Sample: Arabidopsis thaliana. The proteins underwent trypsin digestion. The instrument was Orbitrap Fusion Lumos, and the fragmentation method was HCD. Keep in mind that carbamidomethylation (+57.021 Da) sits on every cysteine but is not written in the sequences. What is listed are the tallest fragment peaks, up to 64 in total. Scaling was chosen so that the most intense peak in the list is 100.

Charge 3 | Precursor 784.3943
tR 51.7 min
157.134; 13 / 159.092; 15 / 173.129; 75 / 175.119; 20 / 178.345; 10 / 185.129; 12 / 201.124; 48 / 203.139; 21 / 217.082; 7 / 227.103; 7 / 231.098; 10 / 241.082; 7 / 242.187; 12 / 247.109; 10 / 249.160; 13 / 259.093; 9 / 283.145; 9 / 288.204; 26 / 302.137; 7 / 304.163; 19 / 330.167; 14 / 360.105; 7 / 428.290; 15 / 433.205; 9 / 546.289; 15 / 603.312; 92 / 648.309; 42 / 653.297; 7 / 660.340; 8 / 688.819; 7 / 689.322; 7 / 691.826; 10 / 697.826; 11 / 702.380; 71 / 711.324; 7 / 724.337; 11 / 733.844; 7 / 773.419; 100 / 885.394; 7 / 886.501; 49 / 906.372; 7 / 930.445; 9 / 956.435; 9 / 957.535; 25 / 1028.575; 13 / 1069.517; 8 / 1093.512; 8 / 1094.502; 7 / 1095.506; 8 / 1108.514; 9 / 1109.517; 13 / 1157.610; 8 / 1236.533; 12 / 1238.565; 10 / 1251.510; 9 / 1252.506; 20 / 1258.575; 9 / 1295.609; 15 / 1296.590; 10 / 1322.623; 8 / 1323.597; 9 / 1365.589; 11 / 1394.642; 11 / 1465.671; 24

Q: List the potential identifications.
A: LKSEIDDEYTEAAIAVGLEER
Assignment confidence: 99%

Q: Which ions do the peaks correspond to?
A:
175.119	y1
304.163	y2
433.205	y3
546.289	y4
603.312	y5
702.380	y6
773.419	y7
886.501	y8
957.535	y9
1028.575	y10
1157.610	y11
242.187	b2
930.445	b8
1093.512	b9
1323.597	b11
1394.642	b12
697.826	b12^2
1465.671	b13
653.297	b11-18^2
688.819	b12-18^2
724.337	b13-18^2
1295.609	a11
157.134	internal AI-28
185.129	internal AI
217.082	internal SE
231.098	internal TE
241.082	internal EE-18
259.093	internal EE
302.137	internal TEA
330.167	internal SEI
360.105	internal DDE
689.322	b12-18^2 isotope

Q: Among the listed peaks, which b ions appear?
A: b2, b8, b9, b11, b12 and b13.

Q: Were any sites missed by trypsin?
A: 1 in total, after K2.